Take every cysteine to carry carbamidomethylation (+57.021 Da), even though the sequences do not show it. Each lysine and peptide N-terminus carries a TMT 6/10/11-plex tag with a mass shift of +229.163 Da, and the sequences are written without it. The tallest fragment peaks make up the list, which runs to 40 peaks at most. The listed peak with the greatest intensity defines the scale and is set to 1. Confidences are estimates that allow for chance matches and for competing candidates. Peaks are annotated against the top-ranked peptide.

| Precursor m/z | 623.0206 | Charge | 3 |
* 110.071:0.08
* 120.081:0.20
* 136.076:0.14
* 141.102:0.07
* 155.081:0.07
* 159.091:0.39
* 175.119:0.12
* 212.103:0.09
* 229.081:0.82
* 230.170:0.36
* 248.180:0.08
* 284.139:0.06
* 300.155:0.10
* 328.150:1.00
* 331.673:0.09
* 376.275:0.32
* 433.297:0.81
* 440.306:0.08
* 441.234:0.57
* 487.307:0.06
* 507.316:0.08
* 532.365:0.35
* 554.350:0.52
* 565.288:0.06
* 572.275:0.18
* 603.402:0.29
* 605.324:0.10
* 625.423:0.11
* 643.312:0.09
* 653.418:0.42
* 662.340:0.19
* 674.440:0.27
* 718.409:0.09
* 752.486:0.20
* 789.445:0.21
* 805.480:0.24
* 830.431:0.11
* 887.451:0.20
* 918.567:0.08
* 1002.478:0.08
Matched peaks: 120.081 is immonium F | 159.091 is immonium W | 175.119 is y1 | 230.170 is tag ion | 331.673 is y5++ | 440.306 is b2 | 554.350 is b3 | 565.288 is y4 | 625.423 is a4 | 653.418 is b4 | 662.340 is y5 | 752.486 is b5 | 830.431 is y7 | 887.451 is y8 | 1002.478 is y9
Shortlist:
- PLNVVLDGPAPWGFR	firm
Backbone bonds with an ion: 10 of 14
From protein: PDZ and LIM domain protein 3 (PDLIM3, I3JVA7)
Observed mass: 1866.040 Da

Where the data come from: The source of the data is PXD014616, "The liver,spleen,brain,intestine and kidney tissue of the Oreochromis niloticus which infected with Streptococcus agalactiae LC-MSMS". Derived from Oreochromis niloticus niloticus. The sample: fraction: 10. Enzymatic digestion was performed using trypsin. The spectra come from Q Exactive, and fragmentation was by HCD.